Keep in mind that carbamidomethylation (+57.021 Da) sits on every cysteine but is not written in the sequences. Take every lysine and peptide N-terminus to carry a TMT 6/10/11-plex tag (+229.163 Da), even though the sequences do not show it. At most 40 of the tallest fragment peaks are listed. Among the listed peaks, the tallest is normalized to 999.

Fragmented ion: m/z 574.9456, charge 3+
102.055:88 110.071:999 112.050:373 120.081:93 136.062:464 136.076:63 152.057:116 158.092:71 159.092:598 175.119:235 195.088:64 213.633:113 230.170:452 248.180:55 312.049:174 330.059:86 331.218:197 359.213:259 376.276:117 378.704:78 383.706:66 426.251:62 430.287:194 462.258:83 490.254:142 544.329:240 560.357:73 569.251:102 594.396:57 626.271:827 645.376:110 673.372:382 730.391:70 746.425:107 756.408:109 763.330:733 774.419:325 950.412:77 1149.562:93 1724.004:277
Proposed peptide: TVNETWHGSCFR (99%)
Mods: only the fixed ones
Chemical formula: C72[13C]4H112N21[15N]O22S
Monoisotopic mass: 1721.8147 Da
Precursor mass error: +0.2 ppm
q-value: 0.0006
Taxon: Homo sapiens
Precursor neutral mass: 1721.815 Da
Order taken from the database: S9-F11
Ions assigned: y1 = 175.119 | y4 = 569.251 | y5 = 626.271 | y6 = 763.330 | b1 = 331.218 | b2 = 430.287 | b3 = 544.329 | b4 = 673.372 | b5 = 774.419 | y1-NH3 = 158.092 | b5-H2O = 756.408 | a4 = 645.376 | a5 = 746.425 | HG internal = 195.088 | E immonium = 102.055 | H immonium = 110.071 | F immonium = 120.081 | W immonium = 159.092 | whole tag = 230.170

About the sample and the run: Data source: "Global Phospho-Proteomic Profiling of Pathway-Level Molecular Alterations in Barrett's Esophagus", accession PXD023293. Species sampled: Homo sapiens. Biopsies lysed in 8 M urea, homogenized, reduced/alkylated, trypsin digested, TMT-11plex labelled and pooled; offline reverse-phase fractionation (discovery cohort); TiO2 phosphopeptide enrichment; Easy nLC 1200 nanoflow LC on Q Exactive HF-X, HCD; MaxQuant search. Sample conditions: material: esophageal biopsy; multiplexed: Barrett's esophagus, paired adjacent normal and non-Barrett's control biopsies. Digested with trypsin. These spectra were measured on Q Exactive HF-X. Fragment peaks have been charge-reduced to 1+ wherever their charge could be determined.